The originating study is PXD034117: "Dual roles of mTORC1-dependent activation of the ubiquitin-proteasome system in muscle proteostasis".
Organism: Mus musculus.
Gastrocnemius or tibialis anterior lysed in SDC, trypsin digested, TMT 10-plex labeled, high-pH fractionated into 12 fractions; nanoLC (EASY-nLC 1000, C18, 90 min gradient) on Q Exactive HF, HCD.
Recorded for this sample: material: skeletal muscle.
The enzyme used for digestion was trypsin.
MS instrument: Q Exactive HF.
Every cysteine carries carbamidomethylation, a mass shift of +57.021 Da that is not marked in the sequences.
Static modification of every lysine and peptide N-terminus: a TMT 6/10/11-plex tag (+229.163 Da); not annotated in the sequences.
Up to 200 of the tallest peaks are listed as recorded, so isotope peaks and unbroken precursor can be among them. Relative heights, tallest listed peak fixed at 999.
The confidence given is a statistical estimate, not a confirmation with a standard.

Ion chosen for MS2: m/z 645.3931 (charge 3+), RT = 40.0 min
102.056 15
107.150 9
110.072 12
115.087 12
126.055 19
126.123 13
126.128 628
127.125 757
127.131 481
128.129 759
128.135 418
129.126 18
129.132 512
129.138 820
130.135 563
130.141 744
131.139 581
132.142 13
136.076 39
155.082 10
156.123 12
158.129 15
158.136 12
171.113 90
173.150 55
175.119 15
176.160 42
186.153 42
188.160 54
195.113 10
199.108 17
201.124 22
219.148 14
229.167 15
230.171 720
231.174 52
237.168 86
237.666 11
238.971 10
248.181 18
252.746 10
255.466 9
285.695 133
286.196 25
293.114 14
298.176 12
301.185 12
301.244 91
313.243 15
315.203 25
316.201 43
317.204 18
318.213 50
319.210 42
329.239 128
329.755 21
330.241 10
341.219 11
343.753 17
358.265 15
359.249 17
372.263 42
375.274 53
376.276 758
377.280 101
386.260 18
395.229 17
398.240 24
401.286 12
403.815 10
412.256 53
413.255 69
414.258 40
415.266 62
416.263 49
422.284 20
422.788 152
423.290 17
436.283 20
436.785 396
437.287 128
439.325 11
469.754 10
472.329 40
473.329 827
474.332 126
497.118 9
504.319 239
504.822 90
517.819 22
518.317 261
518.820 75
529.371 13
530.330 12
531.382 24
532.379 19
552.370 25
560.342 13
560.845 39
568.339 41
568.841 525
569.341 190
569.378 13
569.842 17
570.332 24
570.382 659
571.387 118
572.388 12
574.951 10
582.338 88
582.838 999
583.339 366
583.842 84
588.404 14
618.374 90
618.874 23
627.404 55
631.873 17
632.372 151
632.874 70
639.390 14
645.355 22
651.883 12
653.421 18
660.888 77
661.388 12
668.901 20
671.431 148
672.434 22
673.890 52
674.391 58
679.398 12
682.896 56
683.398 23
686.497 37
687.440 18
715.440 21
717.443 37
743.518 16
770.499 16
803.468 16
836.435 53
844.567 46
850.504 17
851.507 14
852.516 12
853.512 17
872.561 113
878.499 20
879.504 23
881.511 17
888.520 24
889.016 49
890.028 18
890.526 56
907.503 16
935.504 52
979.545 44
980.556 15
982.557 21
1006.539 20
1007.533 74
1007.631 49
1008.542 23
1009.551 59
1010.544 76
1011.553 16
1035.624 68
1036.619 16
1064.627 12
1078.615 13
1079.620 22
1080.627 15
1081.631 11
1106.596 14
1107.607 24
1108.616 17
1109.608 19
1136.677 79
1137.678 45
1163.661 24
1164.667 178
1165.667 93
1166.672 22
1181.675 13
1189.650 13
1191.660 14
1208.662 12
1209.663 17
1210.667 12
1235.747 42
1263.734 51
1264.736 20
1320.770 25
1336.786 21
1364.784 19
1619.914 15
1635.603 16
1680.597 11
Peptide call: VKGEYEVTPPK, probability 99%
Formula: C81[13C]12H151N16[15N]3O24; Calculated monoisotopic mass: 1933.1493 Da; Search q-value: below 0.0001; Protein match: AHNAK nucleoprotein (Ahnak, E9Q616); Location: 712-722; Observed mass: 1933.157 Da
Fragment assignments:
| m/z | ion |
|---|---|
| 582.838 | b6^2+ |
| 473.329 | y2 |
| 129.138 | reporter |
| 128.129 | reporter |
| 376.276 | y1 |
| 127.125 | reporter |
| 130.141 | reporter |
| 230.171 | tag ion |
| 570.382 | y3 |
| 126.128 | reporter |
| 131.139 | reporter |
| 130.135 | reporter |
| 129.132 | reporter |
| 127.131 | reporter |
| 128.135 | reporter |
| 436.785 | b4^2+ |
| 583.339 | b6^2+ isotope |
| 518.317 | b5^2+ |
| 1164.667 | b6 |
| 632.372 | b7^2+ |
| 671.431 | y4 |
| 285.695 | y3^2+ |
| 437.287 | b4^2+ isotope |
| 329.239 | b1 |
| 474.332 | y2 isotope |
| 571.387 | y3 isotope |
| 872.561 | b4 |
| 377.280 | y1 isotope |
| 1165.667 | b6 isotope |
| 301.244 | a1 |
| 171.113 | int. TP-CO |
| 237.168 | y2^2+ |
| 583.842 | b6^2+ 2nd isotope |
| 1136.677 | a6 |
| 518.820 | b5^2+ isotope |
| 632.874 | b7^2+ isotope |
| 1035.624 | b5 |
| 674.391 | b8-H2O^2+ isotope |
| 682.896 | b8^2+ |
| 231.174 | tag ion isotope |
| 673.890 | b8-H2O^2+ |
| 1263.734 | b7 |
| 1007.631 | a5 |
| 844.567 | a4 |
| 1137.678 | a6 isotope |
| 1235.747 | a7 |
| 372.263 | b3^2+ |
| 136.076 | Y immonium |
| 686.497 | b2 |
| 286.196 | y3^2+ isotope |
| 552.370 | y3-H2O |
| 683.398 | b8^2+ isotope |
| 1166.672 | b6 2nd isotope |
| 201.124 | int. VT |
| 672.434 | y4 isotope |
| 1336.786 | a8 |
| 1264.736 | b7 isotope |
| 1364.784 | b8 |
| 653.421 | y4-H2O |
| 129.126 | reporter |
| 199.108 | int. TP |
| 359.249 | y1-NH3 |
| 343.753 | b2^2+ |
| 395.229 | int. VTPP |
| 803.468 | y10^2+ |
| 770.499 | y5 |
| 1036.619 | b5 isotope |
| 743.518 | b3 |
| 358.265 | y1-H2O |
| 102.056 | E immonium |
| 639.390 | prec-H2O^3+ |
| 293.114 | int. EY |
| 132.142 | reporter isotope |
| 126.123 | reporter |
| 572.388 | y3 2nd isotope |
| 298.176 | int. VTP |
| 330.241 | b1 isotope |
| 195.113 | int. PP |